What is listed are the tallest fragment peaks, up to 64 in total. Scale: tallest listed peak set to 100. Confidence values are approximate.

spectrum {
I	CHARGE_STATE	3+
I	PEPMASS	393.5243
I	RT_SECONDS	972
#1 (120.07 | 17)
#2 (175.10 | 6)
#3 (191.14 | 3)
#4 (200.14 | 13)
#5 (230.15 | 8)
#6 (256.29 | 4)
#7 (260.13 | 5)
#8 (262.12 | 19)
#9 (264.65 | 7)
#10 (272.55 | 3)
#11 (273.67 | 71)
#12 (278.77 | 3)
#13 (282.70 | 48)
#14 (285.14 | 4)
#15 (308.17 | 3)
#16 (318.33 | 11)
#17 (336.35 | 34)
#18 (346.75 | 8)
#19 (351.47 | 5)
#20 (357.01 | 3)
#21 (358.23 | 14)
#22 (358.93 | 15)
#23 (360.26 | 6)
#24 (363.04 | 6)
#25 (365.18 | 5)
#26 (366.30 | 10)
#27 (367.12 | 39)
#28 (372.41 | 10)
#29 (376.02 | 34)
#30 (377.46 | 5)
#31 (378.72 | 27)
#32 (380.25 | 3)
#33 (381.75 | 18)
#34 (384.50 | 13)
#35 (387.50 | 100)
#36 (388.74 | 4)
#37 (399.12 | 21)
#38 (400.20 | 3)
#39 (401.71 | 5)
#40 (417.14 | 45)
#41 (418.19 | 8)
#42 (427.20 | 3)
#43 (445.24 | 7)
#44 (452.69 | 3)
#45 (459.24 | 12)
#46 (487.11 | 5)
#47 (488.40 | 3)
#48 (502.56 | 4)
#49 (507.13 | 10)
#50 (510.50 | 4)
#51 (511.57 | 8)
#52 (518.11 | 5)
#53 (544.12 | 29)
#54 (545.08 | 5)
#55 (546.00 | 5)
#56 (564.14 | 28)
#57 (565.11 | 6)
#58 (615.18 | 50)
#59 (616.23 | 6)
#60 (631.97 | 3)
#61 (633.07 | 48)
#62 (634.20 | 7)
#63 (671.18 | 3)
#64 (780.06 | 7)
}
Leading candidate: [TMT6plex]-AGC[Carbamidomethyl]DFHSR
ID confidence: high, 98%
Alternatives: none
Modifications: a TMT 6/10/11-plex tag on the N-terminus and carbamidomethylation on C3
Elemental formula: C46[13C]4H76N15[15N]O15S
Monoisotopic mass: 1177.5501 Da
Mass error: +0.8 ppm
Protein: Spatacsin (Spg11, Q3UHA3)
Location: 976-983
Species: Mus musculus
Order not shown by the fragments: A1-G2
Fragment matches: immonium F at 120.07 | y1 at 175.10 | y3 2+ at 200.14 | y2 at 262.12 | y4 2+ at 273.67 | b2 at 358.23 | b5-H2O 2+ at 381.75 | precursor-H2O 3+ at 387.50 | y3 at 399.12 | y3 isotope at 400.20 | b6 2+ at 459.24 | b3 at 518.11 | b4 at 633.07 | b4 isotope at 634.20

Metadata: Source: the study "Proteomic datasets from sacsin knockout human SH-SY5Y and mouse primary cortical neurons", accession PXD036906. Source organism: Mus musculus. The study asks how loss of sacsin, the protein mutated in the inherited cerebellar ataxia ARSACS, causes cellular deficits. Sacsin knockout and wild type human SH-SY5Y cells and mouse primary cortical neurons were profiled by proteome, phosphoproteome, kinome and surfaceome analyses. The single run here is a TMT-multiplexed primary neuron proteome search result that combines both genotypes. Protease: trypsin. Fragmentation by CID. The fragment scans are low resolution (about ±0.5 m/z).